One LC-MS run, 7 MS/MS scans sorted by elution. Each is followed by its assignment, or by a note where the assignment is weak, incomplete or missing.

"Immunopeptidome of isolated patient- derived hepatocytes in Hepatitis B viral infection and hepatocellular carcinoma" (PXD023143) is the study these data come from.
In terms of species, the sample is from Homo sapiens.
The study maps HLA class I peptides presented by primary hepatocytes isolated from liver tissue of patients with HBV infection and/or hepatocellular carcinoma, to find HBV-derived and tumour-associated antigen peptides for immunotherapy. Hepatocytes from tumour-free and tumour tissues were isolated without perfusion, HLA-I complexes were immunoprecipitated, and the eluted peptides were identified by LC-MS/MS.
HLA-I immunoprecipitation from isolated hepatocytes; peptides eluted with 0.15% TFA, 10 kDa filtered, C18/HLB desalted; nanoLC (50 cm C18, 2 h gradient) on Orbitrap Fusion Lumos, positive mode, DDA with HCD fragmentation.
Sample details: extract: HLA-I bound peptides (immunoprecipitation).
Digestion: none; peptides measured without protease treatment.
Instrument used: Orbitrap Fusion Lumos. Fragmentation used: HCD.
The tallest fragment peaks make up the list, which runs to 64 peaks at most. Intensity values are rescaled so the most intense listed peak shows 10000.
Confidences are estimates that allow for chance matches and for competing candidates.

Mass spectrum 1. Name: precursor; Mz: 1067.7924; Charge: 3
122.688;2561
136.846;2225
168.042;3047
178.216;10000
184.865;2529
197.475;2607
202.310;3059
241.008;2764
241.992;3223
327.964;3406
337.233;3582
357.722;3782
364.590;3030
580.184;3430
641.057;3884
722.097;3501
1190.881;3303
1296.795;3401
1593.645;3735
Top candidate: no reliable match

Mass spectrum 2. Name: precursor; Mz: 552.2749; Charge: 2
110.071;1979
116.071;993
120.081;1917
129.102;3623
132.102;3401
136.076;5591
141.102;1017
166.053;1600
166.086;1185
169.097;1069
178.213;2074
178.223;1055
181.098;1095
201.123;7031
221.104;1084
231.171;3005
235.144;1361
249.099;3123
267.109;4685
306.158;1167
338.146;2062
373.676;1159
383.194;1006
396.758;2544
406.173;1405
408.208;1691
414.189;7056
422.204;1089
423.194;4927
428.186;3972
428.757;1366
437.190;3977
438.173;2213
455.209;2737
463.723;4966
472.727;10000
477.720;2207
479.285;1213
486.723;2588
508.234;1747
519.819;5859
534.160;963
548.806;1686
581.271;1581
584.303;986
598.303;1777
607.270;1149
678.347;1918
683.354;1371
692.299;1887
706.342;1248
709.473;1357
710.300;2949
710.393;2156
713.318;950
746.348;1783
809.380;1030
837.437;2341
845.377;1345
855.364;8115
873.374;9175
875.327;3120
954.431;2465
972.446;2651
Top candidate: EHAKDEYVL
Chance of being right: 95%
Modifications: none
Chemical formula: C49H74N12O17
Protein match: Junctional adhesion molecule-like (JAML, Q86YT9)
Position in protein: 63-71
Explained peaks: {"132.102": "y1", "231.171": "y2", "837.437": "y7", "267.109": "b2", "338.146": "b3", "581.271": "b5", "873.374": "b7", "437.190": "b7 2+", "972.446": "b8", "486.723": "b8 2+", "249.099": "b2-H2O", "692.299": "b6-H2O", "855.364": "b7-H2O", "428.186": "b7-H2O 2+", "954.431": "b8-H2O", "477.720": "b8-H2O 2+", "845.377": "a7", "110.071": "imm H", "136.076": "imm Y"}

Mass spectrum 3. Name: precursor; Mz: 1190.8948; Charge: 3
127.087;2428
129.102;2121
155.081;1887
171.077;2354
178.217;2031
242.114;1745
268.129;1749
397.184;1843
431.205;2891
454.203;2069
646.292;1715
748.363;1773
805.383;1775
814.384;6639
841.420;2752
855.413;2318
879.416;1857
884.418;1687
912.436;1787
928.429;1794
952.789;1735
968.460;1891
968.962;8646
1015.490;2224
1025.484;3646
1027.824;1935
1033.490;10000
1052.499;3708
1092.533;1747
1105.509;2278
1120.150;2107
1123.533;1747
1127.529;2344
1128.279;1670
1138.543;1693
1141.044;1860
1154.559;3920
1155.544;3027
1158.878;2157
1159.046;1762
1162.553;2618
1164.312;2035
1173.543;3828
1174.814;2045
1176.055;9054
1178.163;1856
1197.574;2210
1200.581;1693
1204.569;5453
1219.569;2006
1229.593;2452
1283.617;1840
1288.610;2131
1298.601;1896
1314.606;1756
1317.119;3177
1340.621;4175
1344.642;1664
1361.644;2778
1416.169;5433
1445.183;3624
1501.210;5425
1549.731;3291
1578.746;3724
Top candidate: no peptide assigned

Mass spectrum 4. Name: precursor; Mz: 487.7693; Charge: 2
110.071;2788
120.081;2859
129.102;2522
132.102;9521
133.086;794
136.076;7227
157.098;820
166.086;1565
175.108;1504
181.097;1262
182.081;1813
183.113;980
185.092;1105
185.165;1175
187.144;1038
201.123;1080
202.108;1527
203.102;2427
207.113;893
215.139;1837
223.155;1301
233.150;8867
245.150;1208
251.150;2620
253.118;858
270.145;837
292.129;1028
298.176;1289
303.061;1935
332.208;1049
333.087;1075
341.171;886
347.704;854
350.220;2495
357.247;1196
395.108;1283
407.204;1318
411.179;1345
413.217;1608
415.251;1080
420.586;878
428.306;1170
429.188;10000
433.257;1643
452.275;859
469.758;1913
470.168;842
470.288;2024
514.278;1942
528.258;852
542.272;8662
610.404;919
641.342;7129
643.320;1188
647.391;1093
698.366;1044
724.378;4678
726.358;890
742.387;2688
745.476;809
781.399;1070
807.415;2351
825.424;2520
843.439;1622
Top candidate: YQHIVTTL
Chance of being right: 95%
Modifications: none
Chemical formula: C45H71N11O13
Protein match: Prenylcysteine oxidase 1 (PCYOX1, Q9UHG3)
Position in protein: 340-347
Explained peaks: {"132.102": "y1", "233.150": "y2", "292.129": "b2", "429.188": "b3", "542.272": "b4", "641.342": "b5", "742.387": "b6", "843.439": "b7", "215.139": "y2-H2O", "415.251": "y4-H2O", "411.179": "b3-H2O", "724.378": "b6-H2O", "825.424": "b7-H2O", "413.217": "b7-H2O 2+", "514.278": "a4", "175.108": "internal-TT-CO", "183.113": "internal-VT-H2O", "185.092": "internal-TT-H2O", "201.123": "internal-VT", "203.102": "internal-TT", "223.155": "internal-HI-CO", "251.150": "internal-HI", "350.220": "internal-HIV", "110.071": "imm H", "136.076": "imm Y"}

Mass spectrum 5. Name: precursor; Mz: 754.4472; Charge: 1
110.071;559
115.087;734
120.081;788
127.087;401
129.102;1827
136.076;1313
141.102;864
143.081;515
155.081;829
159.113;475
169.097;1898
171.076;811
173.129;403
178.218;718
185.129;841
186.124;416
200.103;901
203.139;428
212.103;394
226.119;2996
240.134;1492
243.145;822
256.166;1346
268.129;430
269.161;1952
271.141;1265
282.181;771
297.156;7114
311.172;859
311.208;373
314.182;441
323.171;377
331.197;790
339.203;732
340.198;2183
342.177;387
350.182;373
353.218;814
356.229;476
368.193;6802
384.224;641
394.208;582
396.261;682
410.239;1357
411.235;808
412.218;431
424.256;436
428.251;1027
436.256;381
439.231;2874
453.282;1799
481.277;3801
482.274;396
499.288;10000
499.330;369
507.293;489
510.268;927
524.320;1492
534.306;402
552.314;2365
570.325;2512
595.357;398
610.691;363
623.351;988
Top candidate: LAAPGAALA
Chance of being right: 50%
Not ruled out: LAPAGAAAL 30%; ALAPQAAL 10%
Another sequence also explains some of the peaks.
Explained peaks (best match): {"203.139": "y2", "499.288": "y6", "570.325": "y7", "185.129": "b2", "256.166": "b3", "353.218": "b4", "410.239": "b5", "481.277": "b6", "552.314": "b7", "534.306": "b7-H2O", "453.282": "a6", "524.320": "a7", "200.103": "internal-GAA", "226.119": "internal-APG", "240.134": "internal-AAP", "297.156": "internal-AAPG"}

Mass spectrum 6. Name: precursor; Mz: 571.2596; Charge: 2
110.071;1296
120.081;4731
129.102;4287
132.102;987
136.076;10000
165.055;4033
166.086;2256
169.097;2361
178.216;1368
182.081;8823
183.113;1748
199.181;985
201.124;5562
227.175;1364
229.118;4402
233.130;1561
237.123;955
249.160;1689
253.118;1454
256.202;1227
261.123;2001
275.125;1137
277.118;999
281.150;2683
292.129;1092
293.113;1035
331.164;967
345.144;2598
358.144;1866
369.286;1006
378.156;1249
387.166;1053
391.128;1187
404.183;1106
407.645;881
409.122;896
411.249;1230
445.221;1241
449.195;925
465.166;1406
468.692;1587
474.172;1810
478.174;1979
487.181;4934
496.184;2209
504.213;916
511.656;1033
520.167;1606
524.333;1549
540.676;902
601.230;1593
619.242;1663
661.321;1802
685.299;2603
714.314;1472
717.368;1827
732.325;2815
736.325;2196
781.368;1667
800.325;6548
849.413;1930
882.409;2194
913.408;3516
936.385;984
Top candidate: EVM[Oxidation]ENIEVY
Chance of being right: 90%
Modifications: oxidation on M3
Chemical formula: C49H76N10O19S
Protein match: 52 kDa repressor of the inhibitor of the protein kinase (THAP12, O43422)
Position in protein: 523-531
Explained peaks: {"182.081": "y1", "281.150": "y2", "229.118": "b2", "619.242": "b5", "732.325": "b6", "358.144": "b3-H2O", "601.230": "b5-H2O", "714.314": "b6-H2O", "201.124": "a2", "391.128": "internal-M[Oxidation]EN", "504.213": "internal-M[Oxidation]ENI", "136.076": "imm Y"}

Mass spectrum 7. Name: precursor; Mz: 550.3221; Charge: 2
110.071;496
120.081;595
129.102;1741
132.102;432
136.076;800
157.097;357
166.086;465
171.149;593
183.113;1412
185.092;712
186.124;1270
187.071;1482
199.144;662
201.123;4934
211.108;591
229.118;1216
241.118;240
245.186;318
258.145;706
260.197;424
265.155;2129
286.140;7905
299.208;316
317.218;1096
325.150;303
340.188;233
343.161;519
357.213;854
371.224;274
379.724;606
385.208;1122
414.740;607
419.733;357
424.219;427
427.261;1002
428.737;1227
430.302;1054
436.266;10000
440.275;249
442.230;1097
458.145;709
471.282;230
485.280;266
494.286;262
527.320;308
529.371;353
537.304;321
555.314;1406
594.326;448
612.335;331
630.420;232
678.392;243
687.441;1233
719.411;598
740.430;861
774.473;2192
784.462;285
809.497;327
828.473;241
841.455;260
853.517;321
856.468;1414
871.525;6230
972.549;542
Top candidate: EVPSGTVIGKL
Chance of being right: 99%
Modifications: none
Chemical formula: C49H86N12O16
Protein match: Protocadherin-12 (PCDH12, Q9NPG4)
Position in protein: 39-49
Explained peaks: {"132.102": "y1", "260.197": "y2", "317.218": "y3", "430.302": "y4", "529.371": "y5", "630.420": "y6", "687.441": "y7", "774.473": "y8", "871.525": "y9", "436.266": "y9 2+", "229.118": "b2", "299.208": "y3-H2O", "853.517": "y9-H2O", "427.261": "y9-H2O 2+", "211.108": "b2-H2O", "201.123": "a2", "157.097": "internal-PS-CO", "185.092": "internal-PS", "186.124": "internal-GK", "258.145": "internal-GTV", "343.161": "internal-PSGT", "442.230": "internal-PSGTV", "555.314": "internal-PSGTVI"}